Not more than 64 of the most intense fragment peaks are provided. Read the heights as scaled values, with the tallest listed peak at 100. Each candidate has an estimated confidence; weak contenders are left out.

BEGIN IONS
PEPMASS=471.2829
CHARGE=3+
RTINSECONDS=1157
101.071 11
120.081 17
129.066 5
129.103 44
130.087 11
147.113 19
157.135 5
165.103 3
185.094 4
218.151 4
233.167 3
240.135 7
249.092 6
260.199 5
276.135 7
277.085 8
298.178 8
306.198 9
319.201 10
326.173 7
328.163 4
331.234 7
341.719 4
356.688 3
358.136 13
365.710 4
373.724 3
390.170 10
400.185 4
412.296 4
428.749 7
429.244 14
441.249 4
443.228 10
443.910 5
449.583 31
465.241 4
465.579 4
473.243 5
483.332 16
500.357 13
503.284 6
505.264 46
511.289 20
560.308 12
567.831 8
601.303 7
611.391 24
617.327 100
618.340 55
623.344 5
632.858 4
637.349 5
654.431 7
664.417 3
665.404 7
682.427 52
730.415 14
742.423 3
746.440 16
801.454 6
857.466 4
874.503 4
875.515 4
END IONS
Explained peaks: 147.113 is y1 +K | 260.199 is y2 +I | 331.234 is y3 +A | 503.284 is y5 +GD | 560.308 is y6 +G | 617.327 is y7 +G | 730.415 is y8 +I | 365.710 is y8(2+) | 801.454 is y9 +A | 412.296 is b4 | 483.332 is b5 +A | 611.391 is b6 +Q | 306.198 is b6(2+) | 682.427 is b7 +A | 341.719 is b7(2+) | 129.103 is y1-H2O | 130.087 is y1-NH3 | 233.167 is b5-H2O(2+) | 664.417 is b7-H2O | 665.404 is b7-NH3 | 654.431 is a7 | 328.163 is internal GAQA | 101.071 is immonium Q
Top hit: KLLGAQAIGGGDAIK
Estimated confidence: near certain
PTMs: none | Elemental formula: C62H110N18O19 | Calculated monoisotopic mass: 1410.8195 Da | Precursor error: +5.2 ppm | Share of listed intensity explained: 48% | Bonds covered: 10 of 14 | Protein match: NADPH-dependent 2,4-dienoyl-CoA reductase, sulfur reductase (SAMN02745219_01747, A0A1M6GIJ0) | Precursor neutral mass: 1410.827 Da | Peptide ends: one end was not made by the enzyme

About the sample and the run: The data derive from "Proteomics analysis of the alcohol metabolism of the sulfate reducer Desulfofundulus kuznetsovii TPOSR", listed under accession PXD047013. organism=Desulfofundulus sp. TPOSR. The sample: strain: TPOSR (DSM 110707); genome: GCF_011393055.1; material: cells; treatment: lactate (20 mM) as electron donor; time: mid-exponential phase. Peptides were produced with trypsin as the protease. Acquisition: HCD on Orbitrap Exploris 480.